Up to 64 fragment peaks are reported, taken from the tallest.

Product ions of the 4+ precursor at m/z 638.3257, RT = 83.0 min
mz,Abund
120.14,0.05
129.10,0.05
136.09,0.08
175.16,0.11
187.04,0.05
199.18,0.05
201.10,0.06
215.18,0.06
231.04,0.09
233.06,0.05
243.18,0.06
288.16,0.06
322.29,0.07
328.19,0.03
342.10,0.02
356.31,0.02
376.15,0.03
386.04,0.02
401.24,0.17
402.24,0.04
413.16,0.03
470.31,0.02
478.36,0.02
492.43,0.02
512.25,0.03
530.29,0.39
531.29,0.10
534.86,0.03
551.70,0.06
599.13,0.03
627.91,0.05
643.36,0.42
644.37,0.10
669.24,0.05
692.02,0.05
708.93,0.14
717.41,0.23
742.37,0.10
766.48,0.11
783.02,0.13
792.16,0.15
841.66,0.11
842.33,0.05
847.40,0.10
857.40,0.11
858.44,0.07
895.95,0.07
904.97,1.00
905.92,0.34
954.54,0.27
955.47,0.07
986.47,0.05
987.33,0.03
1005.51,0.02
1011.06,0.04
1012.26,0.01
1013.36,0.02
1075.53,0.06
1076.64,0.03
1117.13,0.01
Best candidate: YNPGRVSRGDMLSMEDVLEILR
Est. probability: 0.99
Calculated monoisotopic mass: 2549.2730 Da
Precursor mass error: +0.3 ppm
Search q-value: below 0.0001
Matched peaks:
y1 175.16
y2 288.16
y3 401.24
y3^2 201.10
y4 530.29
y5 643.36
y5^2 322.29
y6 742.37
y7 857.40
y8 986.47
b10^2 551.70
b13^2 717.41
b14^2 783.02
b15^2 847.40
b16^2 904.97
b17^2 954.54
b18^2 1011.06
b19^2 1075.53
y4-18 512.25
b6-18 669.24
b16-18^2 895.95
imm(Y) 136.09
y3 13C 402.24
y4 13C 531.29
y5 13C 644.37
y7 13C 858.44

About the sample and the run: Enzyme used for proteolysis: trypsin. Spectra from Orbitrap Fusion, fragmentation method HCD. Fragment m/z values are accurate only to about 0.5.